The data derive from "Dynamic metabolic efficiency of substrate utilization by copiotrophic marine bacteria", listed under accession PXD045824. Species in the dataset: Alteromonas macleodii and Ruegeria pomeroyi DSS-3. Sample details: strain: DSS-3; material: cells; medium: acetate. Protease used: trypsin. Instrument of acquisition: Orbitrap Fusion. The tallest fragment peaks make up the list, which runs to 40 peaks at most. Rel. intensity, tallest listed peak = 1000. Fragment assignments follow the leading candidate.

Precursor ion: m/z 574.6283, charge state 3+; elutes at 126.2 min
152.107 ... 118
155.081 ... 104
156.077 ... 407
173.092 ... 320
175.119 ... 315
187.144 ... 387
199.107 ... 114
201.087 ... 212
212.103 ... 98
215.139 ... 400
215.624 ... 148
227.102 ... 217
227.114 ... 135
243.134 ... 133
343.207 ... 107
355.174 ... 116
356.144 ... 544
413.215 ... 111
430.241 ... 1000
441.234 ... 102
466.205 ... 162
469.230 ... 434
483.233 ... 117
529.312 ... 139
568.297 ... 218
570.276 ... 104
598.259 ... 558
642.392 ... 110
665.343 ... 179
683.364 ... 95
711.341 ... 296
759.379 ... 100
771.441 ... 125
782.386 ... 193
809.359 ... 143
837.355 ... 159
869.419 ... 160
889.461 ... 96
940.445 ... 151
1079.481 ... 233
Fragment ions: 156.077 y1 +H, 227.114 y2 +A, 355.174 y3 +Q, 483.233 y4 +Q, 598.259 y5 +D, 711.341 y6 +L, 782.386 y7 +A, 869.419 y8 +S, 940.445 y9 +A, 215.139 b2 +LT, 441.234 b4 +PE, 570.276 b5 +E, 683.364 b6 +L, 466.205 y4-NH3, 568.297 y11-NH3 2+, 665.343 b6-H2O, 187.144 a2, 199.107 internal TP, 227.102 internal PE, 243.134 internal EL, 356.144 internal PEE, 469.230 internal PEEL
Possible identities:
#1 LTPEELVASALDQQAH - 99%
Molecular formula: C74H120N20O27
Calculated mass: 1720.8632 Da
Mass error: -0.1 ppm
Matched intensity: 59%
Bonds covered: 13 of 15
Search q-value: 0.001
Peptide ends: one end was not made by the enzyme